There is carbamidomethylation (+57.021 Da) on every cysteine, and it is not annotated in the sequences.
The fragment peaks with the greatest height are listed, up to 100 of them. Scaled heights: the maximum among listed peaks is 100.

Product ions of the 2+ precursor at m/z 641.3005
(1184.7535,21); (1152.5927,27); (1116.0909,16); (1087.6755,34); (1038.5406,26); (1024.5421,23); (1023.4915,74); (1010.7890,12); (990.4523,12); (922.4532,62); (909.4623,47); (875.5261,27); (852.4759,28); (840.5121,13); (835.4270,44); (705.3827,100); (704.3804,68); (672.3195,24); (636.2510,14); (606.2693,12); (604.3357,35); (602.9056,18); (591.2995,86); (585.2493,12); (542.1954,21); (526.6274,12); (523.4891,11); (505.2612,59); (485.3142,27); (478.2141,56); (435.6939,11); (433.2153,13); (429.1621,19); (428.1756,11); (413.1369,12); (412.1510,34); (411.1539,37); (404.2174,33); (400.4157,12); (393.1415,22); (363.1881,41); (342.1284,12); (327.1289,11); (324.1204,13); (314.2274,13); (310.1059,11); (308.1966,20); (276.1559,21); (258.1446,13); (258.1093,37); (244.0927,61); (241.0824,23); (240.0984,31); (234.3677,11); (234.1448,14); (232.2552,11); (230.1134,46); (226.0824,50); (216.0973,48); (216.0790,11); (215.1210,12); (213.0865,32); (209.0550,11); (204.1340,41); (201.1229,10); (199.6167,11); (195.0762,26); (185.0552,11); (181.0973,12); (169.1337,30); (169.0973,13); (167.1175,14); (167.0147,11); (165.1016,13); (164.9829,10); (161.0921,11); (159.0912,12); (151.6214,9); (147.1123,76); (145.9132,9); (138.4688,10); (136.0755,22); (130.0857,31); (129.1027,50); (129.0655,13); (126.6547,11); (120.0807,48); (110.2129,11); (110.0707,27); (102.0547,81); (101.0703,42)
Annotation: 147.1123 (y1); 276.1559 (y2); 363.1881 (y3); 478.2141 (y4); 591.2995 (y5); 704.3804 (y6); 835.4270 (y7); 922.4532 (y8); 1023.4915 (y9); 258.1093 (b2); 129.1027 (y1-H2O); 130.0857 (y1-NH3); 258.1446 (y2-H2O); 240.0984 (b2-H2O); 241.0824 (b2-NH3); 342.1284 (b3-NH3); 428.1756 (b4-H2O); 429.1621 (b4-NH3); 101.0703 (a1); 230.1134 (a2); 433.2153 (internal TSMI); 102.0547 (immonium E); 705.3827 (y6 13C)
Leading candidate: QETSMILDSEK via the M+1 peak, highly likely, 90%
Formula: C52H89N13O22S
Share of listed intensity explained: 42%
Measured neutral mass: 1280.586 Da (M+1 peak)
Order not fixed by the main ion series: Q1-E2

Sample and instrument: This sample is of Homo sapiens origin. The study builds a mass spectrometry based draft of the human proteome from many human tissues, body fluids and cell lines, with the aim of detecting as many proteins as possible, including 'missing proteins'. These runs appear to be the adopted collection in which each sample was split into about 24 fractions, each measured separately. Digested with trypsin. Fragmentation method: HCD.